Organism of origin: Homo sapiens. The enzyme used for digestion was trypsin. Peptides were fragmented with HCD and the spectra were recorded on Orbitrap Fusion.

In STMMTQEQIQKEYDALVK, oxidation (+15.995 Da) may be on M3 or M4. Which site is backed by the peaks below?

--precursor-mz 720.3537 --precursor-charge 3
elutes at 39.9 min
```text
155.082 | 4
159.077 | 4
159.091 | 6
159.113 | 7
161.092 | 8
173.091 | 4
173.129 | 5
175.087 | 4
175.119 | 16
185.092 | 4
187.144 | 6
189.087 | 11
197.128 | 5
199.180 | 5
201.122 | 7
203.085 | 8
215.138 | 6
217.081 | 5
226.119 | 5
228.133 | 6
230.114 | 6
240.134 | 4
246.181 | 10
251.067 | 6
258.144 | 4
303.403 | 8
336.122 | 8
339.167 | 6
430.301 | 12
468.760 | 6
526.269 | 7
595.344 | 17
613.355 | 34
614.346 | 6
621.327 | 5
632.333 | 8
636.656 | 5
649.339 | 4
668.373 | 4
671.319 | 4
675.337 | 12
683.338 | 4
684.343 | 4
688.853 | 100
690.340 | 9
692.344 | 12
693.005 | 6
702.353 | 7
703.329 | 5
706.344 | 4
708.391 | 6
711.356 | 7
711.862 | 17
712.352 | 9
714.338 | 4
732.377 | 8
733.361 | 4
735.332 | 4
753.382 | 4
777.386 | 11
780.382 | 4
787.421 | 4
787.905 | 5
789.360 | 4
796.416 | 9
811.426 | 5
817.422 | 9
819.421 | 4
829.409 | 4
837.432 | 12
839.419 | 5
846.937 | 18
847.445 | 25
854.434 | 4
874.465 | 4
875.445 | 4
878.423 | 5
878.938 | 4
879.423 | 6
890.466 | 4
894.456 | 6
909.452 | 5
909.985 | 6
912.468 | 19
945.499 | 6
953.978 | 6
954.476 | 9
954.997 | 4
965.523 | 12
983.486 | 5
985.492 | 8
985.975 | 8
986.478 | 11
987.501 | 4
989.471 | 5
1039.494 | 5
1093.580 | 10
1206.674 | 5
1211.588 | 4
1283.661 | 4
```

The modification is located at M3, i.e. STM(+15.99)MTQEQIQKEYDALVK. M3, not M4, is consistent with b(3) at 336.122 and y(15)++ at 912.468.

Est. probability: 95%
Peaks accounted for: [(246.181, "y(2)"), (430.301, "y(4)"), (708.391, "y(6)"), (837.432, "y(7)"), (965.523, "y(8)"), (1093.580, "y(9)"), (1206.674, "y(10)"), (732.377, "y(12)++"), (796.416, "y(13)++"), (846.937, "y(14)++"), (912.468, "y(15)++"), (985.975, "y(16)++"), (189.087, "b(2)"), (336.122, "b(3)"), (819.421, "y(7)-H2O"), (787.421, "y(13)-H2O++"), (787.905, "y(13)-NH3++"), (953.978, "y(16)-CH4SO++"), (161.092, "a(2)"), (714.338, "prec-H2O+++"), (847.445, "y(14)++ isotope"), (954.476, "y(16)-CH4SO++ isotope"), (986.478, "y(16)++ isotope")]